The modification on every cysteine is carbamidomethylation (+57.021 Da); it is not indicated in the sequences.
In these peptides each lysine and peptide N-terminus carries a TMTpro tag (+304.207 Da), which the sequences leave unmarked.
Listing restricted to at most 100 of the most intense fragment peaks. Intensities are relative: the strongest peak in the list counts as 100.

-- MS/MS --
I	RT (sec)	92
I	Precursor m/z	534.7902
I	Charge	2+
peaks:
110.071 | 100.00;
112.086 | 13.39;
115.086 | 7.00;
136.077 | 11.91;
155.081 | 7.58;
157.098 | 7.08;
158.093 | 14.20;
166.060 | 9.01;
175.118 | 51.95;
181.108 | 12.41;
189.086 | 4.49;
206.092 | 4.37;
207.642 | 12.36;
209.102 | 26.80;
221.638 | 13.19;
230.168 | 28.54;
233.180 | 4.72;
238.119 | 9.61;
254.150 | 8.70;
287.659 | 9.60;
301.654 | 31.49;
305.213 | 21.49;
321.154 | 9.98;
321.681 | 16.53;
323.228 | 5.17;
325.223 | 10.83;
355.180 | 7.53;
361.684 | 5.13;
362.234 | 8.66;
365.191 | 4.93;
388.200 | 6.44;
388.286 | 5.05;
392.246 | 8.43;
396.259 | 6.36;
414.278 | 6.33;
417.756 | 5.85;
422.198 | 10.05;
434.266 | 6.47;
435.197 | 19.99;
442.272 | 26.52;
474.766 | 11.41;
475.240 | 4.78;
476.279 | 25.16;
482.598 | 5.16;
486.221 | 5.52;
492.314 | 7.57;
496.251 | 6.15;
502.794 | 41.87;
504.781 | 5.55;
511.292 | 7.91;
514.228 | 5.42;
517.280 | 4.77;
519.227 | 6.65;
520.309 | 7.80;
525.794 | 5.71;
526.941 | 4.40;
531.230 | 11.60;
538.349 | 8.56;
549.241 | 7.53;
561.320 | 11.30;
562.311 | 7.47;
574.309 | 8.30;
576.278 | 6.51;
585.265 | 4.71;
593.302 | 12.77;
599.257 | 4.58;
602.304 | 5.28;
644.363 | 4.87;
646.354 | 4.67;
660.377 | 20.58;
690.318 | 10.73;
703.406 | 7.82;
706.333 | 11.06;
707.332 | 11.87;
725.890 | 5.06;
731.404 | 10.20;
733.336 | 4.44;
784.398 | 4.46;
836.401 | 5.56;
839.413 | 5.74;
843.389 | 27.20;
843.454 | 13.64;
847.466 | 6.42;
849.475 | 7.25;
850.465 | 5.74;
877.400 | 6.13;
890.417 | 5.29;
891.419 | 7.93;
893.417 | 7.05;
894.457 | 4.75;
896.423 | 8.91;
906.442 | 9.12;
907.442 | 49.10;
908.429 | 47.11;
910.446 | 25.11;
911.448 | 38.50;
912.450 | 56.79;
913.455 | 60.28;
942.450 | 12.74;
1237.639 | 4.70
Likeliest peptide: GNPSAYR (favoured)
Measured neutral mass: 1067.566 Da
Assignments:
112.09 → Imm-R-NH3
136.08 → Imm-Y
158.09 → y1-NH3
175.12 → y1
305.21 → cleaved tag
321.15 → y2-NH3
362.23 → b1
476.28 → b2
496.25 → y4
525.79 → p-H2O²⁺
576.28 → y5-NH3
593.30 → y5
660.38 → b4
690.32 → y6-NH3
703.41 → a5
731.40 → b5
894.46 → b6

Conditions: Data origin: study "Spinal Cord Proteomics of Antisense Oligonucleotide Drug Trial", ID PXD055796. The analysed material came from Homo sapiens. Sample conditions: run type: fraction series; material: spinal cord tissue; extract: high-pH reversed-phase peptide fraction; fraction: 60. Protease used: trypsin. Mass spectrometer Orbitrap Astral, fragmentation HCD.